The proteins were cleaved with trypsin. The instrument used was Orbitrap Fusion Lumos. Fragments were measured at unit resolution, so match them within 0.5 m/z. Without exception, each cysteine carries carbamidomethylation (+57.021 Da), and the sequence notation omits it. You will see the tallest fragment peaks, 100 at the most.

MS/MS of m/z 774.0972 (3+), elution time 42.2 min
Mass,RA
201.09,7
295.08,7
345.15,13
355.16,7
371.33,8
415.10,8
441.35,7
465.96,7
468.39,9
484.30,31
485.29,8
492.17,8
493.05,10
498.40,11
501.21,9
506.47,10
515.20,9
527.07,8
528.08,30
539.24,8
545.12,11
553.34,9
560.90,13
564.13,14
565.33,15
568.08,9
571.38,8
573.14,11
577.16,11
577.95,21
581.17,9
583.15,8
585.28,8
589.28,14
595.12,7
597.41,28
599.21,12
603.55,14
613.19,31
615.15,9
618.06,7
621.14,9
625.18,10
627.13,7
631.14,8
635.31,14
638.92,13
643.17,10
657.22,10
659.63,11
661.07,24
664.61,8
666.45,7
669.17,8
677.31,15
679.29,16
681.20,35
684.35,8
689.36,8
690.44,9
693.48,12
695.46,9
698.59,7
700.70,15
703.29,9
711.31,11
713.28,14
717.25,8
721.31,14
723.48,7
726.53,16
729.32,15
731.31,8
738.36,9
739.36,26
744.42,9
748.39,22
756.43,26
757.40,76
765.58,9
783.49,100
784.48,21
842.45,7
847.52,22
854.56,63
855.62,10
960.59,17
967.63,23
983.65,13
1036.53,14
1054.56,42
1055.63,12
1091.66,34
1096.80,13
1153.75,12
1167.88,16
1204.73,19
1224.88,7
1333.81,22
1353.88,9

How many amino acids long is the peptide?
Length: 22 residues.

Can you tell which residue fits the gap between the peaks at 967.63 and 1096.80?
The interval measures 129.17 and matches glutamate (E), residue mass 129.04.

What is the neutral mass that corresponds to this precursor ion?
A neutral mass of 2319.270 Da follows from (m/z − 1.00728) × 3.

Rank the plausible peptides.
1. LVVQTTDPEAVAELAGELPVLR (0.99)

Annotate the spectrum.
y7	783.49
b7	757.40
y8	854.56
b10 or y20(2+)	1054.56
b12(2+)	613.19
y4	484.30
y5	597.41
y9	967.63
y7 13C	784.48
y6	726.53
b13(2+)	677.31
b10-H2O	1036.53
y10	1096.80
b9	983.65
y8 13C	855.62
y4 13C	485.29